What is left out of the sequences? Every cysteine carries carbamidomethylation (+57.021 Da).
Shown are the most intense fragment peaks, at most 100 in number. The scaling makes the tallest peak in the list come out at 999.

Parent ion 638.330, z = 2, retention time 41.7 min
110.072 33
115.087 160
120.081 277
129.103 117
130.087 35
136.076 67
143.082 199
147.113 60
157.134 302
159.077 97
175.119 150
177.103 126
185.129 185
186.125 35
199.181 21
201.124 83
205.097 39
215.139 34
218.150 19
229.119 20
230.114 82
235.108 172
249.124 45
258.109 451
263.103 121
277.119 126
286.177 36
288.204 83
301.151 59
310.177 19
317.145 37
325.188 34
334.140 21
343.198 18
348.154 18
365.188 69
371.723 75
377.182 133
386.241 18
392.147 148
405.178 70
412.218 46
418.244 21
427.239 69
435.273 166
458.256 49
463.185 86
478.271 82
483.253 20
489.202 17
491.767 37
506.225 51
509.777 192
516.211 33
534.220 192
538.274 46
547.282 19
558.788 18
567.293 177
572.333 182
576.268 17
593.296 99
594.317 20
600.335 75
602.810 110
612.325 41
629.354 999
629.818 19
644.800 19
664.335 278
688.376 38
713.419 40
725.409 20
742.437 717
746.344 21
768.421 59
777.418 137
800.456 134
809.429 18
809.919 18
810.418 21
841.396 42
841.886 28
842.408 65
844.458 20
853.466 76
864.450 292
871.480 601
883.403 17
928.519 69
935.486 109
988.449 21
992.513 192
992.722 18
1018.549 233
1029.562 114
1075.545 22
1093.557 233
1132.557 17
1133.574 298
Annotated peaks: y1 175.119; y2 288.204; y3 435.273; y4 572.333; y5 629.354; y6 742.437; y6++ 371.723; y7 871.480; y8 1018.549; y8++ 509.777; y9 1133.574; y9++ 567.293; y10++ 602.810; b2 143.082; b3 258.109; b4 405.178; b5 534.220; b9 988.449; y3-NH3 418.244; y5-NH3 612.325; y6-NH3 725.409; y7-H2O 853.466; y7-H2O++ 427.239; b5-H2O 516.211; a2 115.087; a3 230.114; a4 377.182; a5 506.225; parent-NH3++ 629.818; DF-CO internal 235.108; FE-CO internal 249.124; DF internal 263.103; FE internal 277.119; ADF internal 334.140; DFE internal 392.147; ADFE internal 463.185; immonium H 110.072; immonium F 120.081
What it could be:
  AADFEIGHFLR [firm, 99%]
Modified residues: none
Theoretical neutral mass: 1274.6408 Da
Bonds covered: 10 of 10
Protein match: Nucleosome assembly protein 1-like 1 (NAP1L1, P55209)
Position in protein: 321-331
Species: Homo sapiens
Residues the ladder does not order: none

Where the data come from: Taxon: Homo sapiens. Note that fragmentation was by HCD.